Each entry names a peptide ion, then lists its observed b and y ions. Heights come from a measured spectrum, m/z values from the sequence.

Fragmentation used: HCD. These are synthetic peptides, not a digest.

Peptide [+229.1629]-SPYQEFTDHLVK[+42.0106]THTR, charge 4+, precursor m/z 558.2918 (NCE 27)
pk 175.119 5 = y1
pk 207.116 2 = y3^2
pk 276.167 8 = y2
pk 317.202 31 = b1
pk 342.693 4 = y5^2
pk 345.202 9 = y8^3
pk 413.226 8 = y3
pk 414.255 15 = b2
pk 417.226 5 = y10^3
pk 448.769 6 = y7^2
pk 466.249 17 = y11^3
pk 509.263 5 = y12^3
pk 514.273 14 = y4
pk 517.299 24 = y8^2
pk 551.950 3 = y13^3
pk 574.812 14 = y9^2
pk 577.318 100 = b3
pk 625.336 48 = y10^2
pk 667.814 4 = b9^2
pk 684.379 16 = y5
pk 698.870 73 = y11^2
pk 705.377 23 = b4
pk 724.356 4 = b10^2
pk 763.392 69 = y12^2
pk 773.891 5 = b11^2
pk 783.447 14 = y6
pk 827.421 16 = y13^2
pk 834.419 23 = b5
pk 896.531 8 = y7

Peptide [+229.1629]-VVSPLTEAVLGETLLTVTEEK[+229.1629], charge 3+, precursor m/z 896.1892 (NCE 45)
pk 329.239 36 = b1
pk 376.276 53 = y1
pk 428.307 40 = b2
pk 505.318 35 = y2
pk 515.339 100 = b3
pk 612.392 3 = b4
pk 634.361 19 = y3
pk 725.476 80 = b5
pk 735.409 40 = y4
pk 826.524 31 = b6
pk 834.477 19 = y5
pk 935.525 19 = y6
pk 955.566 41 = b7
pk 1026.603 65 = b8
pk 1048.609 9 = y7
pk 1125.672 20 = b9
pk 1238.756 4 = b10

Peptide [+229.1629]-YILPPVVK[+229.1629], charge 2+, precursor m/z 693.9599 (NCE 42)
pk 336.236 4 = y4^2
pk 376.276 42 = y1
pk 384.763 4 = y5^2
pk 393.234 100 = b1
pk 475.344 27 = y2
pk 506.318 76 = b2
pk 574.413 7 = y3
pk 619.402 36 = b3
pk 671.465 28 = y4
pk 716.454 2 = b4
pk 768.518 60 = y5
pk 881.602 5 = y6
pk 912.576 1 = b6
pk 994.686 1 = y7

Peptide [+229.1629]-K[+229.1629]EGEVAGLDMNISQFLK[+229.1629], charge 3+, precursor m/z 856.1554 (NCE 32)
pk 294.218 1 = b1^2
pk 358.739 4 = b2^2
pk 376.276 29 = y1
pk 387.250 1 = b3^2
pk 451.771 20 = b4^2
pk 489.360 23 = y2
pk 501.305 14 = b5^2
pk 536.824 17 = b6^2
pk 565.335 28 = b7^2
pk 587.428 3 = b1
pk 621.877 14 = b8^2
pk 636.428 28 = y3
pk 679.390 100 = b9^2
pk 716.471 3 = b2
pk 744.910 21 = b10^2
pk 764.487 14 = y4
pk 801.932 60 = b11^2
pk 851.519 50 = y5
pk 858.474 13 = b12^2
pk 901.990 7 = b13^2
pk 902.535 10 = b4
pk 964.603 9 = y6
pk 966.019 3 = b14^2
pk 1001.603 7 = b5
pk 1039.553 2 = b15^2
pk 1072.640 6 = b6
pk 1078.646 9 = y7
pk 1129.662 6 = b7
pk 1209.686 5 = y8
pk 1242.746 4 = b8
pk 1324.713 4 = y9
pk 1357.773 9 = b9
pk 1488.813 2 = b10
pk 1494.819 2 = y11
pk 1565.856 1 = y12
pk 1602.856 5 = b11

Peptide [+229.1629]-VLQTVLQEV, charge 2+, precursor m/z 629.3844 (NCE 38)
pk 118.086 13 = y1
pk 247.129 4 = y2
pk 329.239 19 = b1
pk 375.187 3 = y3
pk 442.323 22 = b2
pk 570.381 40 = b3
pk 671.429 100 = b4
pk 770.497 88 = b5
pk 883.581 35 = b6
pk 1011.640 7 = b7

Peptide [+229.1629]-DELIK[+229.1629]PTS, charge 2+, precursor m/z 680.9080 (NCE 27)
pk 304.150 9 = y3
pk 345.197 14 = b1
pk 474.240 18 = b2
pk 529.337 100 = b5^2
pk 577.863 5 = b6^2
pk 587.324 11 = b3
pk 628.387 35 = b7^2
pk 661.408 20 = y4
pk 700.408 18 = b4
pk 774.492 8 = y5
pk 887.576 10 = y6
pk 1016.619 6 = y7
pk 1057.666 5 = b5

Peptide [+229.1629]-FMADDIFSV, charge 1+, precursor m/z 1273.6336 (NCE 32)
pk 377.239 21 = b1
pk 508.279 20 = b2
pk 579.316 11 = b3
pk 694.343 28 = b4
pk 809.370 100 = b5
pk 922.454 26 = b6
pk 1069.523 14 = b7
pk 1156.555 5 = b8

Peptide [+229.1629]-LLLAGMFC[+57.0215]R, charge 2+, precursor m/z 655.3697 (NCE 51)
pk 175.119 49 = y1
pk 335.150 9 = y2
pk 343.254 100 = b1
pk 456.338 81 = b2
pk 482.218 4 = y3
pk 569.422 53 = b3
pk 613.258 2 = y4
pk 640.460 30 = b4
pk 670.280 4 = y5
pk 697.481 34 = b5
pk 741.317 4 = y6
pk 828.521 1 = b6
pk 854.401 3 = y7
pk 967.485 2 = y8

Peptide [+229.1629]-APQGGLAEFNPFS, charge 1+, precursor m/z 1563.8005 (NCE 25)
pk 301.207 10 = b1
pk 350.171 5 = y3
pk 526.319 15 = b3
pk 583.340 9 = b4
pk 640.362 6 = b5
pk 753.446 28 = b6
pk 824.483 27 = b7
pk 924.446 2 = y8
pk 953.525 50 = b8
pk 1100.594 42 = b9
pk 1214.637 100 = b10
pk 1263.600 66 = y12
pk 1311.689 4 = b11
pk 1458.758 12 = b12

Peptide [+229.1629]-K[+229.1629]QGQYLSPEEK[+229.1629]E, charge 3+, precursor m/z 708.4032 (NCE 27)
pk 294.218 2 = b1^2
pk 358.247 6 = b2^2
pk 386.758 2 = b3^2
pk 430.732 25 = y5^2
pk 450.787 21 = b4^2
pk 474.248 9 = y6^2
pk 505.318 10 = y2
pk 532.319 46 = b5^2
pk 588.861 75 = b6^2
pk 632.377 100 = b7^2
pk 634.361 11 = y3
pk 745.424 10 = b9^2
pk 763.404 6 = y4
pk 809.946 8 = b10^2
pk 860.456 56 = y5
pk 947.488 39 = y6
pk 1060.572 11 = y7
pk 1176.714 4 = b6
pk 1223.636 5 = y8
pk 1263.746 6 = b7